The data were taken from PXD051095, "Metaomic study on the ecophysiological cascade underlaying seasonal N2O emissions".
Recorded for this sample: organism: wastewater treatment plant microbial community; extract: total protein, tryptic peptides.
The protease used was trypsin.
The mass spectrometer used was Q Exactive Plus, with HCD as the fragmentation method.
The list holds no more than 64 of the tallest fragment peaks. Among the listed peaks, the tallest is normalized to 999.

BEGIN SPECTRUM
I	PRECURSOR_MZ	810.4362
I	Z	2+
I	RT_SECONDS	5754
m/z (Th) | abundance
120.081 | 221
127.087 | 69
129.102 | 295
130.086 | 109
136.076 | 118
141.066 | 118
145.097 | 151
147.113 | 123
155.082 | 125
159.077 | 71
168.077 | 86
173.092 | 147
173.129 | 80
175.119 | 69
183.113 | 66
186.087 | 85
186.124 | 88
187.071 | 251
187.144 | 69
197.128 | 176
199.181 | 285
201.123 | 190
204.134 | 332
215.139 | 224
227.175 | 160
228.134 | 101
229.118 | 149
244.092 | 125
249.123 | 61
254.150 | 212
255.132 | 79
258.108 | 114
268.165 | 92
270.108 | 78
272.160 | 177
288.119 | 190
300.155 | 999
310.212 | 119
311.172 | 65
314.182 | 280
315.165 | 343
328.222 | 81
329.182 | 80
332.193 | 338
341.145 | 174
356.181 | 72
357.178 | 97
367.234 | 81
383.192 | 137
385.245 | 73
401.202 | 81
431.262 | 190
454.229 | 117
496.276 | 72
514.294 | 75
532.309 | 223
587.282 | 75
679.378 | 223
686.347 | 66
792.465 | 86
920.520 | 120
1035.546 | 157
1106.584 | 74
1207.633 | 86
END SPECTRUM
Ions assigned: 147.113 y1, 204.134 y2, 332.193 y3, 431.262 y4, 532.309 y5, 679.378 y6, 792.465 y7, 920.520 y9, 1035.546 y10, 1106.584 y11, 1207.633 y12, 187.071 b2, 300.155 b3, 129.102 y1-H2O, 130.086 y1-NH3, 186.124 y2-H2O, 314.182 y3-H2O, 315.165 y3-NH3, 496.276 b5-H2O, 159.077 a2, 272.160 a3, 145.097 int TA-CO, 155.082 int TA-H2O, 173.092 int TA, 173.129 int TV-CO, 183.113 int TV-H2O, 186.087 int QG, 187.144 int LT-CO, 197.128 int LT-H2O, 199.181 int LL-CO, 201.123 int TV, 215.139 int LT, 227.175 int LL, 228.134 int VQ, 229.118 int DL, 244.092 int AN(deam)G, 249.123 int FT, 270.108 int TAN(deam)-H2O, 288.119 int TAN(deam), 310.212 int LLT-H2O, 311.172 int TVQ-H2O, 328.222 int LLT, 329.182 int TVQ, 357.178 int N(deam)GAI, 401.202 int LTAN(deam), 120.081 immonium F
First choice: ADLLTAN(deam)GAIFTVQGK (near certain)
Mods: deamidation on N7
Molecular formula: C72H118N18O24
Theoretical neutral mass: 1618.8566 Da
Mass error: +0.7 ppm
Share of listed intensity explained: 81%
Order not fixed by the main ion series: A1-D2, G8-A9